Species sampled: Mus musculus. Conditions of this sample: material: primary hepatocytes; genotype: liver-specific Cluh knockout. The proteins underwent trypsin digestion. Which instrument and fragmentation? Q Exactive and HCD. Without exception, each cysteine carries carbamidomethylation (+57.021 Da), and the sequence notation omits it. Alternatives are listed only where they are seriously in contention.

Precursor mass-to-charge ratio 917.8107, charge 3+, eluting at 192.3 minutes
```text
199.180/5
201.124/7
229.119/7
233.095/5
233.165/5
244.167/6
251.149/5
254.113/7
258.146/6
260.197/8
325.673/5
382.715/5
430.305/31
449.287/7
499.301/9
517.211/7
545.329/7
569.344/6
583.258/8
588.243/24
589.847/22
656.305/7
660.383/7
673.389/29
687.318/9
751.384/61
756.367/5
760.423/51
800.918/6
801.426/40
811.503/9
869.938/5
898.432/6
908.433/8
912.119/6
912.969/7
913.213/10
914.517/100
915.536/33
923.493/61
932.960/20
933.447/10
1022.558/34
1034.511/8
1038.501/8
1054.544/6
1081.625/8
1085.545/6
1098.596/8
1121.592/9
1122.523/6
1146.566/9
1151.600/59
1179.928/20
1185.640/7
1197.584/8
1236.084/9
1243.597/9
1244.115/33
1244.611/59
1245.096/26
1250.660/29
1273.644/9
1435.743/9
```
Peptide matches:
#1 ADRIITMLPSSMNAVEVYSGAN(deam)GILK [near certain, 99%]
PTMs: deamidation on N22; Formula: C119H199N31O39S2; Monoisotopic mass: 2750.3983 Da; Precursor error: +4.4 ppm; Share of listed intensity explained: 54%; Backbone bonds with an ion: 15 of 25; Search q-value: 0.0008; Taxon: Mus musculus
Fragment matches: 914.517 -> b8, 923.493 -> y9, 751.384 -> b14^2, 1151.600 -> y11, 760.423 -> y8, 801.426 -> b7, 1022.558 -> y10, 430.305 -> y4, 1250.660 -> y12, 673.389 -> y7, 1435.743 -> y14, 260.197 -> y2, 1098.596 -> b10, 229.119 -> VE internal, 1185.640 -> b11, 545.329 -> y5, 201.124 -> VE-28 internal, 517.211 -> PSSMN internal, 800.918 -> b15^2, 569.344 -> b5, 233.095 -> TM internal